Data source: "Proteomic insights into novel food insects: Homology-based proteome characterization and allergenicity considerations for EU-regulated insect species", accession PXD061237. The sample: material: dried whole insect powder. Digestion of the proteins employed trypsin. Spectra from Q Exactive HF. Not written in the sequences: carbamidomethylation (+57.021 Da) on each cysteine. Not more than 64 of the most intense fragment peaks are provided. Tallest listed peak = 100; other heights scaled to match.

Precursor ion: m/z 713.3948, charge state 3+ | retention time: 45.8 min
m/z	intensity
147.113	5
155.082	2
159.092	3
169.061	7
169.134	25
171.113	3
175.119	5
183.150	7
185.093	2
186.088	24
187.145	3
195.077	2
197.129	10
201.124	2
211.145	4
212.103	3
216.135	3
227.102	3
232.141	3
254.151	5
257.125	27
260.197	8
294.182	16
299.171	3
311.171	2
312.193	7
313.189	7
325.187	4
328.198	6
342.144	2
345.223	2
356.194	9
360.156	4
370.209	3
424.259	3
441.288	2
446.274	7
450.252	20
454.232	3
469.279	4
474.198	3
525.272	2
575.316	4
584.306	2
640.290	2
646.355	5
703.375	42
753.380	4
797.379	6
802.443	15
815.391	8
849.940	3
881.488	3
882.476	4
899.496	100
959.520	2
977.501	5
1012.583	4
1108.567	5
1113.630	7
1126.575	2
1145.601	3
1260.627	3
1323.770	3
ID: GQAVLDSGSPITIPVGAETLGR
Match confidence: 99%
Modifications: none
Chemical formula: C92H156N26O32
Theoretical neutral mass: 2137.1379 Da
Mass error: +11.5 ppm
Share of listed intensity explained: 83%
Matched peaks:
899.496  y9
703.375  y7
257.125  b3
169.134  internal PV-CO
186.088  b2
450.252  y9^2
294.182  internal PIT-H2O
802.443  y8
197.129  internal PV
356.194  b4
815.391  b9
1113.630  y11
183.150  internal PI-CO
169.061  b2-NH3
312.193  internal PIT
446.274  y4
328.198  y3-NH3
797.379  b9-H2O
646.355  y6
254.151  internal PVG
175.119  y1
1108.567  b12-H2O
211.145  internal PI
575.316  y5
1012.583  y10
469.279  b5
325.187  internal PVGA
882.476  y9-NH3
881.488  y9-H2O
1323.770  y13
454.232  internal PVGAE
232.141  y2
171.113  internal AV
299.171  internal QAV
584.306  b6
1126.575  b12
345.223  y3
185.093  internal SP